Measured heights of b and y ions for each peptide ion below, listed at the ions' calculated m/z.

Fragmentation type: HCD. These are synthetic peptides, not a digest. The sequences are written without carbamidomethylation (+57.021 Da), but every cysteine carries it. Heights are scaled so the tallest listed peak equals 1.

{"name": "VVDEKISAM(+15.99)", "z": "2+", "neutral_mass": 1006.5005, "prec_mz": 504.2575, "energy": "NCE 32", "peakList": [[809.371,1.00,"y7"],[166.053,0.55,"y1"],[199.144,0.37,"b2"],[237.090,0.24,"y2"],[694.344,0.23,"y6"],[908.439,0.20,"y8"],[565.301,0.16,"y5"],[437.206,0.14,"y4"],[324.122,0.10,"y3"],[314.171,0.07,"b3"],[684.393,0.03,"b6"],[571.309,0.02,"b5"],[771.425,0.02,"b7"],[842.462,0.02,"b8"],[443.214,0.01,"b4"]]}

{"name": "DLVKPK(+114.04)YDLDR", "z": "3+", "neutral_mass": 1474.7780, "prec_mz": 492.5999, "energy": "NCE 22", "peakList": [[624.341,1.00,"y9^2+"],[574.807,0.31,"y8^2+"],[510.759,0.20,"y7^2+"],[229.118,0.18,"b2"],[1020.511,0.05,"y7"],[518.257,0.04,"y4"],[328.187,0.03,"b3"],[681.320,0.03,"y5"],[403.230,0.02,"y3"],[175.119,0.01,"y1"]]}

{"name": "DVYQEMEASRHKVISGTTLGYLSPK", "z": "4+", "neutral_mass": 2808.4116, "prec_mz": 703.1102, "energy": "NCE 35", "peakList": [[244.166,1.00,"y2"],[664.366,0.94,"y6"],[331.198,0.45,"y3"],[147.113,0.36,"y1"],[215.103,0.34,"b2"],[444.282,0.19,"y4"],[777.451,0.19,"y7"],[607.345,0.17,"y5"],[1123.599,0.13,"y11"],[1152.604,0.11,"y21^2+"],[378.166,0.09,"b3"],[787.375,0.09,"b13^2+"],[878.498,0.09,"y8"],[966.468,0.09,"b17^2+"],[1016.991,0.09,"b18^2+"],[1236.683,0.09,"y12"],[389.229,0.06,"y7^2+"],[811.425,0.06,"y22^3+"],[865.779,0.06,"y23^3+"],[732.427,0.04,"y14^2+"],[768.739,0.04,"y21^3+"],[843.917,0.04,"b14^2+"]]}

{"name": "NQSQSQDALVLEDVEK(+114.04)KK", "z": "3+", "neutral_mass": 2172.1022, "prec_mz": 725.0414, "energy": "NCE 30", "peakList": [[1102.610,1.00,"y8"],[243.109,0.91,"b2"],[966.008,0.91,"y16^2+"],[858.462,0.72,"y14^2+"],[989.526,0.62,"y7"],[1201.679,0.54,"y9"],[860.484,0.39,"y6"],[551.809,0.30,"y8^2+"],[750.917,0.29,"y12^2+"],[517.346,0.24,"y3"],[745.457,0.24,"y5"],[814.946,0.23,"y13^2+"],[922.492,0.23,"y15^2+"],[646.388,0.20,"y4"],[1314.763,0.18,"y10"],[601.343,0.16,"y9^2+"],[693.404,0.16,"y11^2+"],[330.141,0.15,"b3"],[275.208,0.12,"y2"],[657.885,0.10,"y10^2+"],[1385.800,0.10,"y11"],[972.438,0.09,"b9"],[147.113,0.08,"y1"],[373.232,0.07,"y5^2+"],[495.267,0.07,"y7^2+"],[1500.827,0.06,"y12"],[430.745,0.04,"y6^2+"],[458.199,0.03,"b4"],[545.231,0.03,"b5"],[788.317,0.03,"b7"],[1071.506,0.03,"b10"],[1715.917,0.02,"y14"]]}

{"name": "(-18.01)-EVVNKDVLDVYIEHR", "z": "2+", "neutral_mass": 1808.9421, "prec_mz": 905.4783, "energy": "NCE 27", "peakList": [[1258.643,1.00,"y10"],[1044.547,0.91,"y8"],[931.463,0.79,"y7"],[717.368,0.76,"y5"],[816.436,0.70,"y6"],[667.341,0.69,"b6"],[312.178,0.65,"y2"],[1143.616,0.65,"y9"],[766.409,0.49,"b7"],[175.119,0.42,"y1"],[441.220,0.38,"y3"],[750.894,0.31,"y12^2+"],[994.520,0.26,"b9"],[554.305,0.25,"y4"],[693.872,0.23,"y11^2+"],[310.176,0.22,"b3"],[879.493,0.19,"b8"],[800.428,0.17,"y13^2+"],[1386.738,0.14,"y11"],[1093.589,0.09,"b10"],[552.314,0.08,"b5"],[1635.838,0.08,"b14"],[424.219,0.07,"b4"],[1498.779,0.06,"b13"]]}

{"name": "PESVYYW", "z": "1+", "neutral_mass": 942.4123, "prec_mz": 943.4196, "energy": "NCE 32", "peakList": [[314.135,1.00,"b3"],[413.203,0.61,"b4"],[227.103,0.44,"b2"],[576.266,0.29,"b5"],[368.160,0.18,"y2"]]}

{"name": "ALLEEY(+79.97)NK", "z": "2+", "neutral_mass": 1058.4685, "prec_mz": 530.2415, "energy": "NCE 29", "peakList": [[875.355,1.00,"y6"],[185.128,0.52,"b2"],[762.271,0.45,"y5"],[633.228,0.40,"y4"],[438.181,0.29,"y6^2+"],[504.185,0.15,"y3"],[298.213,0.09,"b3"],[494.723,0.05,"y7^2+"],[147.113,0.03,"y1"],[261.156,0.03,"y2"],[427.255,0.03,"b4"],[988.439,0.03,"y7"],[381.639,0.02,"y5^2+"]]}